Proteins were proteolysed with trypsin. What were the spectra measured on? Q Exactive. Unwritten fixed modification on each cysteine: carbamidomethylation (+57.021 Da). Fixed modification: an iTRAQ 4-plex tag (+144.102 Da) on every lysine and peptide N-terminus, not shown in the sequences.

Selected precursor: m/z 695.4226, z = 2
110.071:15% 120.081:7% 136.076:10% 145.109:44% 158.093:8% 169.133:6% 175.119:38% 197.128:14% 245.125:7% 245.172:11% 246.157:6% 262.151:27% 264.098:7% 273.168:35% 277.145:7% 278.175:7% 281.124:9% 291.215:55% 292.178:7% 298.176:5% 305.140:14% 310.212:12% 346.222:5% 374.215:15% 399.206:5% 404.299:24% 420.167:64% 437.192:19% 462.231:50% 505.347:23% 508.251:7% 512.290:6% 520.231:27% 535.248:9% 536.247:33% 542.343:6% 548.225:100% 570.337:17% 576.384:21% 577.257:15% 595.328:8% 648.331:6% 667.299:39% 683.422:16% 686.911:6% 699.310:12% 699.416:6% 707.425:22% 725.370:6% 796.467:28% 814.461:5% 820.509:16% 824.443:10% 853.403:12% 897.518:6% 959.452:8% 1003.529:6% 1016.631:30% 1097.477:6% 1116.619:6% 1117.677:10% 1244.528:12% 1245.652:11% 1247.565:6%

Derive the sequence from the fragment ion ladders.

A neutral mass of 1388.831 Da follows from the precursor at m/z 695.4226 with charge 2+.

y series from the C-terminal end, starting value H2O + H+ (19.018):
y1 291.215: +272.197 = K(+144.10)
y2 404.299: +113.084 = L/I
y3 505.347: +101.048 = T
y4 576.384: +71.037 = A
y5 707.425: +131.041 = M
y6 820.509: +113.084 = L/I
y8 1016.631: +196.122 = a gap that may be P + V (this step gives no order)
y9 1117.677: +101.046 = T
Taking the last y ion from MH+ leaves 272.16 = Q with the terminal +144.10

Take a proton (1.007) as the start and read the b series from the N-terminus:
b1 273.168: +272.161 = Q with the terminal +144.10
b2 374.215: +101.047 = T
b4 570.337: +196.122 = a gap that may be P + V (this step gives no order)
b5 683.422: +113.085 = L/I
b6 814.461: +131.039 = M

The steps fix QT[196.122 Da]LMATLK, where a mass stands for residues that they leave open. Read L as L or I.

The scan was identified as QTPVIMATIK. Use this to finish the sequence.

PV weighs 196.121, for the gap of 196.122.
Peptide mass: 1388.830 Da (calculated).

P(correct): 99%
Marked peaks:
145.109 intact tag
245.172 a1
273.168 b1
291.215 y1
298.176 internal TPV
310.212 internal PVI
346.222 a2
374.215 b2
404.299 y2
505.347 y3
512.290 internal PVIMA
542.343 a4
570.337 b4
576.384 y4
683.422 b5
686.911 precursor-NH3²⁺
707.425 y5
814.461 b6
820.509 y6
1016.631 y8
1117.677 y9